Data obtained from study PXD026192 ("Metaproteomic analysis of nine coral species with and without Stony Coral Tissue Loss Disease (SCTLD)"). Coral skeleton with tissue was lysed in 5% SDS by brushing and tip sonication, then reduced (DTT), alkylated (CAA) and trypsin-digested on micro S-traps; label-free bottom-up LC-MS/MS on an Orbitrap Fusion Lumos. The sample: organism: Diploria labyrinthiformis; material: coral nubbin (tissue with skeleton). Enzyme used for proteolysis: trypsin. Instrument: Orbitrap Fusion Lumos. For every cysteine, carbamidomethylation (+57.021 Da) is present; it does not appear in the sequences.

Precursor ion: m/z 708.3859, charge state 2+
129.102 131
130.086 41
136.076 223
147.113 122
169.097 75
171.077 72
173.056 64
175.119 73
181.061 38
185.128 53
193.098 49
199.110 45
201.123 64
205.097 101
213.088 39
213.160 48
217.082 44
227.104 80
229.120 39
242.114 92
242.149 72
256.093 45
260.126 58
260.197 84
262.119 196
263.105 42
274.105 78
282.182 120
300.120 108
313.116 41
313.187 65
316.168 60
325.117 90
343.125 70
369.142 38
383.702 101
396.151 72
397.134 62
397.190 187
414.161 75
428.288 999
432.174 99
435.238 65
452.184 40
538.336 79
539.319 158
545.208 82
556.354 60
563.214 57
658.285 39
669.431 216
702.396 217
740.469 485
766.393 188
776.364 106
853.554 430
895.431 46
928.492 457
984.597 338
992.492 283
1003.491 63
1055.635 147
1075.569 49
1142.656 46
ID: GDTSAMIALQPALK
Estimated confidence: confident
Chemical formula: C61H106N16O20S | Mass error: +5.8 ppm | Backbone bonds with an ion: 11 of 13 | Order not fixed by the main ion series: G1-D2, P11-A12
Fragment assignments:
y1-H2O	129.102
y1-NH3	130.086
y1	147.113
int(PA)	169.097
b2	173.056
int(IA)	185.128
int(DT)	217.082
int(TSA-H2O)	242.114
int(LQ)	242.149
b3-H2O	256.093
int(TSA)	260.126
y2	260.197
b3	274.105
int(PAL)	282.182
int(ALQ)	313.187
int(AMI)	316.168
b4-H2O	343.125
b5-H2O	414.161
y4	428.288
b5	432.174
y5-NH3	539.319
b6-H2O	545.208
y5	556.354
b6	563.214
b7-H2O	658.285
y6	669.431
y7	740.469
y8	853.554
y9	984.597
y10	1055.635
y11	1142.656